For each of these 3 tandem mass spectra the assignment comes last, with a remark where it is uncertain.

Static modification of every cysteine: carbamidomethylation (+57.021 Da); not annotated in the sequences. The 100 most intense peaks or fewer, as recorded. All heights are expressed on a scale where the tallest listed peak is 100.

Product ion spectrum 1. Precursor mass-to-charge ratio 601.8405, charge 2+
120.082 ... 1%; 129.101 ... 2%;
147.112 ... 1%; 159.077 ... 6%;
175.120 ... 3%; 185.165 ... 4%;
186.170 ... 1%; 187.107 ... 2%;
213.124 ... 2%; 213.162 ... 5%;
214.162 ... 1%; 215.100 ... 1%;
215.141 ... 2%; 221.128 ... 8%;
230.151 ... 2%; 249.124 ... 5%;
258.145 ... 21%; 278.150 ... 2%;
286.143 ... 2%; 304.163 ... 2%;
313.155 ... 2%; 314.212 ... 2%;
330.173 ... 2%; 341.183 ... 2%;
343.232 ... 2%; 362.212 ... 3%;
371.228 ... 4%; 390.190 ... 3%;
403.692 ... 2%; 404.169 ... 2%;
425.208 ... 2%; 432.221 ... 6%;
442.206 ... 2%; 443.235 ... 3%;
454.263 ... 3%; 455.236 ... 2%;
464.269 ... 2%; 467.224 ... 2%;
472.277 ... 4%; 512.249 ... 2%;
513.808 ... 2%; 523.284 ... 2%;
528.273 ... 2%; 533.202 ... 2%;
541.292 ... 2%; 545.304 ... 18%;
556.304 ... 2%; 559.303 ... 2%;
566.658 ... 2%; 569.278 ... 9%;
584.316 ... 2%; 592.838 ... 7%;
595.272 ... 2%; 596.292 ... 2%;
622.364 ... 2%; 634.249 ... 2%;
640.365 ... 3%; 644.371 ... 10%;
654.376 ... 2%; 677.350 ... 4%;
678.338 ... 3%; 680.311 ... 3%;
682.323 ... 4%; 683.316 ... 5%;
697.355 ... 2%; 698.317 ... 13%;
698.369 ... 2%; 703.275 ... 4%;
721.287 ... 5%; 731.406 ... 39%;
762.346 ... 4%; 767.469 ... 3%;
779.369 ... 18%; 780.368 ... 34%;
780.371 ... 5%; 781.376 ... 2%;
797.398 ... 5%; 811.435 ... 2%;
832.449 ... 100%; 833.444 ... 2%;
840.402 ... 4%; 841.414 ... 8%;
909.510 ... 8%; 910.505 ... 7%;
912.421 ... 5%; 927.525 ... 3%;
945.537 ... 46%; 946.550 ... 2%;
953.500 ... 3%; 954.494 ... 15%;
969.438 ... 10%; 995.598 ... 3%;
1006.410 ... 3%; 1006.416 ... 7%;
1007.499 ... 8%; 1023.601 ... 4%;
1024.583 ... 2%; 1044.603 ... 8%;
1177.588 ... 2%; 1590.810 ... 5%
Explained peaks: -
Possible sequences: none found

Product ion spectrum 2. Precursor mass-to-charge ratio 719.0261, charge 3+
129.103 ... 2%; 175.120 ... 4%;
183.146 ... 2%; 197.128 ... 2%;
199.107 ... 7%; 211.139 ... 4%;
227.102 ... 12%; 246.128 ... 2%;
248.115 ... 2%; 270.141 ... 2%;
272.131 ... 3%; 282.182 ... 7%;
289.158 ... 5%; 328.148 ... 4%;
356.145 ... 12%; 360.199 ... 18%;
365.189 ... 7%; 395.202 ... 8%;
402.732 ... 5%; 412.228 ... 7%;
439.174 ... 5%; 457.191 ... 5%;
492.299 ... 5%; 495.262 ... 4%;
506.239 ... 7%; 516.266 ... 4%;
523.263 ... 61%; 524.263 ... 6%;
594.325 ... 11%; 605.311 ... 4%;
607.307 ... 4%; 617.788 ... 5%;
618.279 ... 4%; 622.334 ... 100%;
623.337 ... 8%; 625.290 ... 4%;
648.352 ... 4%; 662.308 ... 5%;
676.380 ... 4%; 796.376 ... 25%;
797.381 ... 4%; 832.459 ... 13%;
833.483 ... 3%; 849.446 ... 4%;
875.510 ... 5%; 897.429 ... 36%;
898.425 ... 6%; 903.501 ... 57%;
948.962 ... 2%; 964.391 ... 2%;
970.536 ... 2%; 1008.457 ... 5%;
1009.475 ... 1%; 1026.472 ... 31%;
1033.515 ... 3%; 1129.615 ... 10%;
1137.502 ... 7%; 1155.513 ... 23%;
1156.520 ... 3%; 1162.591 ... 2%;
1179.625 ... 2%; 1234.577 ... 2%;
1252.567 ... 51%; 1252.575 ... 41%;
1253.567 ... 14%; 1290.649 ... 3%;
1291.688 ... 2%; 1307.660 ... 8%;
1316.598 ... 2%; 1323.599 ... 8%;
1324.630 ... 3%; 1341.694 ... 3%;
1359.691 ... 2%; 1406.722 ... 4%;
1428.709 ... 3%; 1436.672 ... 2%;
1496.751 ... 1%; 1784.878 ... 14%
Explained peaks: -
Possible sequences: unassigned

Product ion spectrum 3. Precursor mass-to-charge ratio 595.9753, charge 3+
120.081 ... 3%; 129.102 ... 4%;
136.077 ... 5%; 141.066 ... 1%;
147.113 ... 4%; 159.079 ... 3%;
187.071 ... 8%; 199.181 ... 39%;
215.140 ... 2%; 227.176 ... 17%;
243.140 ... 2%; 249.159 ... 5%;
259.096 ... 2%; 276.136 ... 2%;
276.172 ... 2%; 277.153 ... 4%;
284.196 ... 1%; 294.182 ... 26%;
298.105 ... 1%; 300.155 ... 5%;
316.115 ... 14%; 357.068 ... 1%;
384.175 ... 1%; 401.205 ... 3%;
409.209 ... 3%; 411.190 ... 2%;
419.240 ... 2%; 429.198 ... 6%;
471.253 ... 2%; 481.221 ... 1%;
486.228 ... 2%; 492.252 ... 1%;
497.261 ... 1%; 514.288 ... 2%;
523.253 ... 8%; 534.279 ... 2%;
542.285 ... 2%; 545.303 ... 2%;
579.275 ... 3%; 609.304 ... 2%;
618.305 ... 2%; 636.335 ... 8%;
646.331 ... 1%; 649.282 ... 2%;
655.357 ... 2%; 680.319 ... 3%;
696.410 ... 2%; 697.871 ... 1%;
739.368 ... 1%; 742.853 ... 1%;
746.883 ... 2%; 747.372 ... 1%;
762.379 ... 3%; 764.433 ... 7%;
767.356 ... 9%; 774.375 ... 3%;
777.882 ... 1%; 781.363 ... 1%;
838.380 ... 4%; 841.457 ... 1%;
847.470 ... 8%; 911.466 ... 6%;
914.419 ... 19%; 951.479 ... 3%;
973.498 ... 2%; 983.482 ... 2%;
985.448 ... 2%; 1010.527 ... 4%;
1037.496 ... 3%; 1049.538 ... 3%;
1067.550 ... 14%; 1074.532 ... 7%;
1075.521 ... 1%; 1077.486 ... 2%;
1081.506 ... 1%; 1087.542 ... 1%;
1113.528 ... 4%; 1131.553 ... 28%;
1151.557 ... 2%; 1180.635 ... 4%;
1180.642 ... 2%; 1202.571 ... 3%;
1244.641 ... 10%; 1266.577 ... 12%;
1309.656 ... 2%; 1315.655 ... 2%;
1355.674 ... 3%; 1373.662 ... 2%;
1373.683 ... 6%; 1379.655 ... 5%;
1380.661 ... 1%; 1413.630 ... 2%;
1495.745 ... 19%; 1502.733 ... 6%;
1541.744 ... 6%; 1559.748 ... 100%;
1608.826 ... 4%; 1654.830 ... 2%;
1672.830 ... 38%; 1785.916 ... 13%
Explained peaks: -
Possible sequences: not identified

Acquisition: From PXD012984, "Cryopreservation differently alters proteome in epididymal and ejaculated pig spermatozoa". Organism of origin: Sus scrofa domesticus. Experimental condition: material: spermatozoa. The protein sample was treated with trypsin for digestion. For these measurements the instrument was TripleTOF 5600.